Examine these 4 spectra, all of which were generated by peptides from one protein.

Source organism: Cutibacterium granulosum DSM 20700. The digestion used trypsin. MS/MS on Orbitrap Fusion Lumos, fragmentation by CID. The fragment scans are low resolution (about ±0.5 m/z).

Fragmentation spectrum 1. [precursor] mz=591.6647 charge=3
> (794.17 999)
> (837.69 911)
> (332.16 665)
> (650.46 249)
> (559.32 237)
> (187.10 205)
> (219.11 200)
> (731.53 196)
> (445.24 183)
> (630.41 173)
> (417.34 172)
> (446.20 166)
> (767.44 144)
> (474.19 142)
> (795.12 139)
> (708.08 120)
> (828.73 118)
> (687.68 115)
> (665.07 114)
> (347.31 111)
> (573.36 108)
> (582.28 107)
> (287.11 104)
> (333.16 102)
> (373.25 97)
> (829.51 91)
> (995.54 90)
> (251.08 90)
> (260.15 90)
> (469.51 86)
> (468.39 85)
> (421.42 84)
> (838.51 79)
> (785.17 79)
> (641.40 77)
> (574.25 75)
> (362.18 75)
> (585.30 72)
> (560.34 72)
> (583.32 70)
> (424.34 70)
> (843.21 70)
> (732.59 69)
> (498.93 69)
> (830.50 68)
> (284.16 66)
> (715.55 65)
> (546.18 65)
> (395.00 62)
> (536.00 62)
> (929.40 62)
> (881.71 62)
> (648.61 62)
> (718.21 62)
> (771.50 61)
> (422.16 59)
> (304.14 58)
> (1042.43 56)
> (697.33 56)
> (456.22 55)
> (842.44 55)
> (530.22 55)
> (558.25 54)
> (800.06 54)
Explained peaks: 187.10 b2, 260.15 y2, 347.31 y3, 474.19 b5, 559.32 y5, 560.34 y5 M+1, 630.41 y6, 650.46 y12++, 708.08 y13++, 731.53 y7, 732.59 y7 M+1, 794.17 y15++, 837.69 y16++, 929.40 b9, 1042.43 b10
Assignment: VSGDDIREGLTAIVSIK
Confidence: confident

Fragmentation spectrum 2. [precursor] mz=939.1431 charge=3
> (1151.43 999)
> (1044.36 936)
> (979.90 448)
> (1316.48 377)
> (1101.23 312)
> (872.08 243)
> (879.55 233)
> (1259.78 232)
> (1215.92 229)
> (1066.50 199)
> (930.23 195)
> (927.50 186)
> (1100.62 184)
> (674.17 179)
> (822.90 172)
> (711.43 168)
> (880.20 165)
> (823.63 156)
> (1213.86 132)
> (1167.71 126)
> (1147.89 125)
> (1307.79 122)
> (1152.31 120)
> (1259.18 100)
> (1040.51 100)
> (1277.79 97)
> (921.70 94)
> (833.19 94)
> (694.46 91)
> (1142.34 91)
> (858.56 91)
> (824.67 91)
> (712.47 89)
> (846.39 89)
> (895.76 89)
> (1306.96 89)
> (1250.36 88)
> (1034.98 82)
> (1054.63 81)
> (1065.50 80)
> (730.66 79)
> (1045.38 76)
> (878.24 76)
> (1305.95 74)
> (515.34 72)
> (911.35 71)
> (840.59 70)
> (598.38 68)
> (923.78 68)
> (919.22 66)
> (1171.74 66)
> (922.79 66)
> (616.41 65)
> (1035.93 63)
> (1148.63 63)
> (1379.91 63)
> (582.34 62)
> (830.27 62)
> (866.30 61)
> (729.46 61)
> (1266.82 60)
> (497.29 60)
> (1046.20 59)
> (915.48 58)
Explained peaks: 497.29 b5-H2O, 515.34 b5, 598.38 b6-H2O, 616.41 b6, 711.43 b7-H2O, 712.47 b7-H2O M+1, 729.46 b7, 730.66 y13++, 822.90 y15++, 858.56 b8, 879.55 y16++, 979.90 y18++, 1040.51 b10-H2O, 1044.36 y19++, 1100.62 y20++, 1151.43 y21++, 1171.74 b11, 1215.92 y22++, 1259.18 y23++, 1277.79 b24++, 1316.48 y24++
Assignment: ALNSETIESIINALGTGVHEEFDLDK
Confidence: confident

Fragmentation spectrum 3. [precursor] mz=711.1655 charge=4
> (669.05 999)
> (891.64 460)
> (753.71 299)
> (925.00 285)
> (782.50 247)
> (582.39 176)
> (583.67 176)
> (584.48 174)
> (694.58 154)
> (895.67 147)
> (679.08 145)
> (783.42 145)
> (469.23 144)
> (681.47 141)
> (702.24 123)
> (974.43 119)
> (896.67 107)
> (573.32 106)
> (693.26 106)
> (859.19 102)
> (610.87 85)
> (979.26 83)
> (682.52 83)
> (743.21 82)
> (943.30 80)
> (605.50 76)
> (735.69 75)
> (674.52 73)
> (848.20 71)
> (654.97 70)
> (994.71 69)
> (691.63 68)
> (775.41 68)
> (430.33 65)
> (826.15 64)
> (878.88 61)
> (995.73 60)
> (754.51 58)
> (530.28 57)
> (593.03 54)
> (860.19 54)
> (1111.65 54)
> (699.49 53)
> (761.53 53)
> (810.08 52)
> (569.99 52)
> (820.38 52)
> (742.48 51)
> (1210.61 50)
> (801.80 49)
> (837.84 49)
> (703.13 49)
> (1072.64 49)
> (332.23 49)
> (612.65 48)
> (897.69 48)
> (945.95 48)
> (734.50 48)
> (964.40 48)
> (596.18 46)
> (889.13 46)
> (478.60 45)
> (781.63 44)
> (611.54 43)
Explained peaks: 332.23 y4, 469.23 y5, 582.39 y6, 669.05 b12++, 681.47 y7, 694.58 y20+++, 753.71 y15++, 761.53 b7, 782.50 y8, 783.42 y8 M+1, 810.08 y16++, 859.19 b16-H2O++ or y24+++, 891.64 y25+++, 895.67 y9, 896.67 y9 M+1, 925.00 b17++, 943.30 y18++, 974.43 b18++, 994.71 y10
Assignment: GIPVKEHPVEHIPTVTLVLTVLHAGGK
Confidence: confident

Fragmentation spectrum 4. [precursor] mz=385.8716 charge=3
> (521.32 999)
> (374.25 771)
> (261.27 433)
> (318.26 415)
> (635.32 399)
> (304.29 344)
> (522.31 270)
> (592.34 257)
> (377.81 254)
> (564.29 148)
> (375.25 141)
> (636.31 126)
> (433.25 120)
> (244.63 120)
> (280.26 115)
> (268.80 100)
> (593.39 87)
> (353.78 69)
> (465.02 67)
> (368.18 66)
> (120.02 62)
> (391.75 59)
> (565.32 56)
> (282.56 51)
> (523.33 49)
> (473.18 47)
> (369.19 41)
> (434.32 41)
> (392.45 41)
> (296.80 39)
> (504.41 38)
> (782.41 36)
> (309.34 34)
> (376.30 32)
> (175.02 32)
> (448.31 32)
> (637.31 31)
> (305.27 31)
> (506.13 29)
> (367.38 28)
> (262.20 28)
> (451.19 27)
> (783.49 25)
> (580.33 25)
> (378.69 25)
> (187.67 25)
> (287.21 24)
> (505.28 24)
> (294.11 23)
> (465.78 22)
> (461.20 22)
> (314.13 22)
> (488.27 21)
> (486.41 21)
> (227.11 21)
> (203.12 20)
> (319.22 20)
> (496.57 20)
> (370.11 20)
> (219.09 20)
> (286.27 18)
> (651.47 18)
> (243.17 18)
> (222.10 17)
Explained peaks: 261.27 y2 or y4++, 287.21 b2-NH3, 296.80 y5++, 304.29 b2, 318.26 b5++, 374.25 y3, 375.25 y3 M+1, 391.75 b6++, 433.25 b3, 434.32 b3 M+1, 448.31 b7++, 521.32 y4, 522.31 y4 M+1, 564.29 b4, 565.32 b4 M+1, 592.34 y5, 593.39 y5 M+1, 635.32 b5, 636.31 b5 M+1, 782.41 b6
Assignment: FREMAFLNK
Confidence: confident

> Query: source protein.
DNA gyrase subunit B (gyrB, A0A9X5R029).

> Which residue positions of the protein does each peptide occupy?
GIPVKEHPVEHIPTVTLVLTVLHAGGK (114-140), FREMAFLNK (227-235), VSGDDIREGLTAIVSIK (356-372), ALNSETIESIINALGTGVHEEFDLDK (508-533).

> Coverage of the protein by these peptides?
The protein has 687 residues and they cover 79 of them (11%).